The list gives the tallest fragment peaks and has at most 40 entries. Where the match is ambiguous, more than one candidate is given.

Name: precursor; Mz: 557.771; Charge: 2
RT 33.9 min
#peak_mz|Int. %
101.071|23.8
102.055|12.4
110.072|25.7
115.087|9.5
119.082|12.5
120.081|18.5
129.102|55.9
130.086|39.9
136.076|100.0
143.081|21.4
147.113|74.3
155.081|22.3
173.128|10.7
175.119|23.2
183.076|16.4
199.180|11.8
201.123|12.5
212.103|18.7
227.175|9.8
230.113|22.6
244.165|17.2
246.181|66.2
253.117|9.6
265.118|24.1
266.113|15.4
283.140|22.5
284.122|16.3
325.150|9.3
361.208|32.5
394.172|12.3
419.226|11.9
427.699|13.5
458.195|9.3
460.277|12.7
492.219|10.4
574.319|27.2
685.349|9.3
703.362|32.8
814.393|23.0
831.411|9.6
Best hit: [-17.0265]-QATQENVDVK (prob. 99%)
Calculated mass: 1113.5302 Da | Bond coverage: 8 of 9 | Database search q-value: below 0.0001 | Observed mass: 1113.527 Da | Order not fixed by the main ion series: Q1-A2
Peaks accounted for:
| m/z | ion |
|---|---|
| 101.071 | imm Q |
| 102.055 | imm E |
| 129.102 | y1-H2O |
| 130.086 | y1-NH3 |
| 147.113 | y1 |
| 155.081 | a2 |
| 183.076 | b2 |
| 212.103 | int(TQ-H2O) |
| 230.113 | int(TQ) |
| 246.181 | y2 |
| 266.113 | b3-H2O |
| 284.122 | b3 |
| 361.208 | y3 |
| 394.172 | b4-H2O |
| 460.277 | y4 |
| 574.319 | y5 |
| 685.349 | y6-H2O |
| 703.362 | y6 |
| 814.393 | y7-NH3 |

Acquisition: The sample was taken from Drosophila melanogaster. The proteins underwent trypsin digestion. Instrument: Q Exactive; fragmentation: HCD.